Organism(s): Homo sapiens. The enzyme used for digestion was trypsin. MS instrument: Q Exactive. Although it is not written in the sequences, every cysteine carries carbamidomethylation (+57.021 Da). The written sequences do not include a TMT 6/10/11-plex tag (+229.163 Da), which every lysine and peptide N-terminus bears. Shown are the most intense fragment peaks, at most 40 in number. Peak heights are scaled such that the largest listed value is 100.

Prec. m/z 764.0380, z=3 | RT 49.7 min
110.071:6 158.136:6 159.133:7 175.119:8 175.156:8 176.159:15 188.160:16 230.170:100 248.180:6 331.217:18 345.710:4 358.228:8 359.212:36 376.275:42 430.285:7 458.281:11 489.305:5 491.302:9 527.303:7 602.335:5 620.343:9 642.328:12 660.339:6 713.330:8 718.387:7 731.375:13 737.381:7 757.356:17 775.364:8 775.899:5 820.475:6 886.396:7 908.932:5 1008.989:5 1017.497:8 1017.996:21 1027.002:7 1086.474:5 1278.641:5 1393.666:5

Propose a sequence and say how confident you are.
EVS[+79.9663]DDEAEEKEDK (0.99)

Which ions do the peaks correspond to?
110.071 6 unassigned
158.136 6 unassigned
159.133 7 unassigned
175.119 8 unassigned
175.156 8 unassigned
176.159 15 unassigned
188.160 16 unassigned
230.170 100 intact tag
248.180 6 unassigned
331.217 18 a1
345.710 4 unassigned
358.228 8 unassigned
359.212 36 b1
376.275 42 y1
430.285 7 a2
458.281 11 b2
489.305 5 y4++
491.302 9 y2
527.303 7 b3-H3PO4
602.335 5 y3-H2O
620.343 9 y3
642.328 12 b4-H3PO4
660.339 6 unassigned
713.330 8 unassigned
718.387 7 y8++
731.375 13 prec-H3PO4+++
737.381 7 unassigned
757.356 17 b5-H3PO4
775.364 8 unassigned
775.899 5 y9++
820.475 6 unassigned
886.396 7 b6-H3PO4
908.932 5 b12-H3PO4++
1008.989 5 unassigned
1017.497 8 unassigned
1017.996 21 unassigned
1027.002 7 unassigned
1086.474 5 b8-H3PO4
1278.641 5 unassigned
1393.666 5 unassigned

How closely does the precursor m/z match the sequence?
Theoretical m/z 764.0363; mass error +2.3 ppm.